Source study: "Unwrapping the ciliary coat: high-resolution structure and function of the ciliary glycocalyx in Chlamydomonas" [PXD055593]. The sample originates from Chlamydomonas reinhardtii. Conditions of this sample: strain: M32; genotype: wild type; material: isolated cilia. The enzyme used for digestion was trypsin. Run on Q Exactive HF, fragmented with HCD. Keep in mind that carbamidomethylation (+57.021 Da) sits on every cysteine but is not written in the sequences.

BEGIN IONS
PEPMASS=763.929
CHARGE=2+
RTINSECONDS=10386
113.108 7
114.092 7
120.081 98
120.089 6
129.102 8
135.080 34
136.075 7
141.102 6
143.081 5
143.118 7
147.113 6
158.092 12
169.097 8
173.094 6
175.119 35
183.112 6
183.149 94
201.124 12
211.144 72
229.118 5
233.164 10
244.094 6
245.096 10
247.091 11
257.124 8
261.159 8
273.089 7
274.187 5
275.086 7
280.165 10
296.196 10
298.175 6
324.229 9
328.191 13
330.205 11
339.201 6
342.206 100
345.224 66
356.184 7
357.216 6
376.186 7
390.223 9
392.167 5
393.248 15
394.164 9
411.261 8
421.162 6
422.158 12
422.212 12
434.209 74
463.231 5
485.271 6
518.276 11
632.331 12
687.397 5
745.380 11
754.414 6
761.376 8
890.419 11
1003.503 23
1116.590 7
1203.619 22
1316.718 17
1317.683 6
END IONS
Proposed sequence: PLLSLIEETADGIR (prob. 99%)
Mods: none | Elemental formula: C67H115N17O23 | Bonds covered: 9 of 13 | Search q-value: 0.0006 | Precursor neutral mass: 1525.843 Da | Peptide ends: one end was not made by the enzyme | Residues the ladder does not order: P1-L2, T9-D11, G12-I13
Ion assignments:
| m/z | ion |
|---|---|
| 158.092 | y1-NH3 |
| 175.119 | y1 |
| 183.149 | a2 |
| 211.144 | b2 |
| 244.094 | int(ADG) |
| 324.229 | b3 |
| 345.224 | y3 |
| 393.248 | b4-H2O |
| 411.261 | b4 |
| 632.331 | y6 |
| 761.376 | y7 |
| 890.419 | y8 |
| 1003.503 | y9 |
| 1116.590 | y10 |
| 1203.619 | y11 |